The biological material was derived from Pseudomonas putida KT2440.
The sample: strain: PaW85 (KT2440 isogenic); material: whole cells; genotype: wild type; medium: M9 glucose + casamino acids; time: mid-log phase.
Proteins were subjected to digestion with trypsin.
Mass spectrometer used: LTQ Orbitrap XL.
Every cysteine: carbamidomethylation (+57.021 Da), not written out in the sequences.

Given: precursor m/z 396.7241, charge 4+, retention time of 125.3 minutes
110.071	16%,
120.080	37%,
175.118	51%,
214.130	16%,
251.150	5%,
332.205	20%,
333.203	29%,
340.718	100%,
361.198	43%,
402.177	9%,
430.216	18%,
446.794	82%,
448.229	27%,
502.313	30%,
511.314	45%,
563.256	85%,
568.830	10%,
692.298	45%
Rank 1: RGFSDEVIHVLRR, probability 99%
Mods: none
Calculated monoisotopic mass: 1582.8692 Da
Share of listed intensity explained: 99%
Cleavages seen: 7 of 12
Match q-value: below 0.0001
Neutral mass: 1582.867 Da
Order taken from the database: R1-G2, V7-I8, H9-R12
What each peak is:
- immonium H, 110.07
- immonium F, 120.08
- y1+, 175.12
- b2+, 214.13
- internal IH, 251.15
- y5-NH3++, 332.21
- a3+, 333.20
- y5++, 340.72
- b3+, 361.20
- b4-H2O+, 430.22
- y7++, 446.79
- b4+, 448.23
- y8-H2O++, 502.31
- y8++, 511.31
- b5+, 563.26
- y9++, 568.83
- b6+, 692.30